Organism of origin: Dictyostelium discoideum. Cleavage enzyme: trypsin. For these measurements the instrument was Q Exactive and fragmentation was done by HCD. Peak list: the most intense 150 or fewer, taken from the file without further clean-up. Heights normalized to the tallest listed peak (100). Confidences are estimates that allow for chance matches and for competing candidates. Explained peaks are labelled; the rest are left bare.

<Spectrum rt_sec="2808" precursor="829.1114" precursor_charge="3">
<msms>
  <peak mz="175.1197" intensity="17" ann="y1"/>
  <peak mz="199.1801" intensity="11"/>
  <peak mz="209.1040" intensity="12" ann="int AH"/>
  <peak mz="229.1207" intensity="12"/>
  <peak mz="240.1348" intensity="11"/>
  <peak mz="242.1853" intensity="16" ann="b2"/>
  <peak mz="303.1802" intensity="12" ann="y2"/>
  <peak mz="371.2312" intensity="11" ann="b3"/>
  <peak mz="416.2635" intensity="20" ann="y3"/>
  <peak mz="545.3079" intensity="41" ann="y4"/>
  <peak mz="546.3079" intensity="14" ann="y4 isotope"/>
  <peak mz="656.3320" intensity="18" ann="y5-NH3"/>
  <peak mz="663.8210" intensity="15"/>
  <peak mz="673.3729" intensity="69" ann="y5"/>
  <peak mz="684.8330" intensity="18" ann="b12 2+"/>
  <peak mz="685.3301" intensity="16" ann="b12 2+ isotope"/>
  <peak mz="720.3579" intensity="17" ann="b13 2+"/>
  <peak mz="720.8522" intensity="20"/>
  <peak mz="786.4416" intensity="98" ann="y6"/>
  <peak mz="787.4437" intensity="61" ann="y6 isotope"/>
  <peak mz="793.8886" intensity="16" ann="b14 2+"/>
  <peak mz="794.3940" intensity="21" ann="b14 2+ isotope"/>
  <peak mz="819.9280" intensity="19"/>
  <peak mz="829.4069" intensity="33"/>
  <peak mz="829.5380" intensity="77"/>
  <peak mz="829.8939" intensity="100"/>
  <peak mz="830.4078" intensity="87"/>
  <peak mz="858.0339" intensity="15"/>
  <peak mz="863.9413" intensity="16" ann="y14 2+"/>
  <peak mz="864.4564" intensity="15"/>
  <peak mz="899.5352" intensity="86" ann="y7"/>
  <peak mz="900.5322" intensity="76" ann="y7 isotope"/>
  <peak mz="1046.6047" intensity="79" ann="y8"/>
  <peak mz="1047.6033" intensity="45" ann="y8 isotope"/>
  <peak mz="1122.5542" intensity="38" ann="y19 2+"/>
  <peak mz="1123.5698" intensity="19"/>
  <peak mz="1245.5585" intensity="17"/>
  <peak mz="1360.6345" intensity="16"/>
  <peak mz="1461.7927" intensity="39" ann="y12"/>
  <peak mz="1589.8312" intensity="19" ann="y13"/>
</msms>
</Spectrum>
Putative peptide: IKESMVAHQTQN[Deamidated]AFLLQEIQR (0.40); alternatively IKESMVAHQTQ[Deamidated]NAFLLQEIQR (0.35); alternatively IKESMVAHQ[Deamidated]TQNAFLLQEIQR (0.20)
The site of the modification is ambiguous.
From protein: PH domain-containing protein DDB_G0275795 (DDB_G0275795, Q1ZXL0) | Protein positions: 677-697 | Organism: Dictyostelium discoideum